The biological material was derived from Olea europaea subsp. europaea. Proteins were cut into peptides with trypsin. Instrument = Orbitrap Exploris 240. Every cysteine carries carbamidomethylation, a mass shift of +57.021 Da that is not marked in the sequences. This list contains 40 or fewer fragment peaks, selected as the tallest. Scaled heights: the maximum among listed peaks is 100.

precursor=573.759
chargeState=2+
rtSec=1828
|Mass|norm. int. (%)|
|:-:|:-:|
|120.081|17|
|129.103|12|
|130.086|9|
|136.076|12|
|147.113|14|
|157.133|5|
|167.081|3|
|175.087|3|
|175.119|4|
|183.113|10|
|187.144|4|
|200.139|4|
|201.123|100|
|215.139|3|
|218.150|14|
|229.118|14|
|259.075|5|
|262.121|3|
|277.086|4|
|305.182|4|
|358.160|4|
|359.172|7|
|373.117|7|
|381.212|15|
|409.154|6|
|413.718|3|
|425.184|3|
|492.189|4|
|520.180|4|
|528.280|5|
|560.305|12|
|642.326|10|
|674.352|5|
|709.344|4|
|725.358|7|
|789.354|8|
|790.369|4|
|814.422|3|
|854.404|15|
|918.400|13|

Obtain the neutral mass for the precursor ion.
1145.503 Da; that is (m/z − 1.00728) times 2.

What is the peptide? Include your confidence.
{"DLEM[Oxidation]NFYAK": "99%"}

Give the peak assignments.
a2 (201.123); F immonium (120.081); y3 (381.212); y7-CH4SO (854.404); b2 (229.118); y1 (147.113); y2 (218.150); y7 (918.400); y1-H2O (129.103); Y immonium (136.076); y5 (642.326); y1-NH3 (130.086); y6 (789.354); y6-CH4SO (725.358); internal-M[Oxidation]NF (409.154); y4 (528.280); internal-EM[Oxidation]-H2O (259.075); internal-EM[Oxidation] (277.086); b3 (358.160); y2-H2O (200.139); internal-NFY (425.184)

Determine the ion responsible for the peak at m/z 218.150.
The ion observed at m/z 218.150 is y2. It represents the last 2 residues (AK), charge 1+.

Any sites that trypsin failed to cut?
No, none.